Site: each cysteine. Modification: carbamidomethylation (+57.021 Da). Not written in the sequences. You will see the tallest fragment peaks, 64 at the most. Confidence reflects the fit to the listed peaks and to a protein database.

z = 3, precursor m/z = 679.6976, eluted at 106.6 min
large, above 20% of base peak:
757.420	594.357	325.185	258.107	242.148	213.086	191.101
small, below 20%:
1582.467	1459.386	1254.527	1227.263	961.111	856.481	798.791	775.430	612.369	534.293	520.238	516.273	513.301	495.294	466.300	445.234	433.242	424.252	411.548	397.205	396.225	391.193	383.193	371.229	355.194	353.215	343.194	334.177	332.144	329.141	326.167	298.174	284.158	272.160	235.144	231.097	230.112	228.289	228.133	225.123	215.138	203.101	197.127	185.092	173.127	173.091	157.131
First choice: LQTVAVYVQEALSTITETA
Confidence in the match: 90%
Runners-up: n/a
Modifications: none | Calculated mass: 2036.0678 Da | Matched intensity: 74% | Backbone bonds with an ion: 6 of 18 | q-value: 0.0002 | Protein: Roadblock/LAMTOR2 domain-containing protein (PTTT1_LOCUS9016, A0A8J9SQD1) | Location: 129-147 | Organism: Phaeodactylum tricornutum
Ion assignments:
  191.10 y2
  242.15 b2
  258.11 internal-QE
  325.19 b3-H2O
  757.42 b7-H2O
  213.09 internal-TE-H2O
  594.36 b6-H2O
  173.09 y2-H2O
  228.13 internal-VQ
  612.37 b6
  513.30 b5
  272.16 internal-TVA
  424.25 b4-H2O
  231.10 internal-TE
  225.12 b2-NH3
  391.19 internal-YVQ
  197.13 internal-TI-H2O
  329.14 internal-QEA
  332.14 internal-TET
  775.43 b7
  495.29 b5-H2O
  856.48 b8-H2O
  343.19 b3
  520.24 internal-YVQE
  334.18 internal-AVY
  203.10 internal-TE-CO
  433.24 internal-VAVY
  326.17 b3-NH3
  230.11 internal-QT
  215.14 internal-TI
  371.23 internal-TVAV

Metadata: Organism of origin: Phaeodactylum tricornutum. Conditions of this sample: material: cells. The digest was prepared with trypsin. The instrument in this experiment was Q Exactive Plus.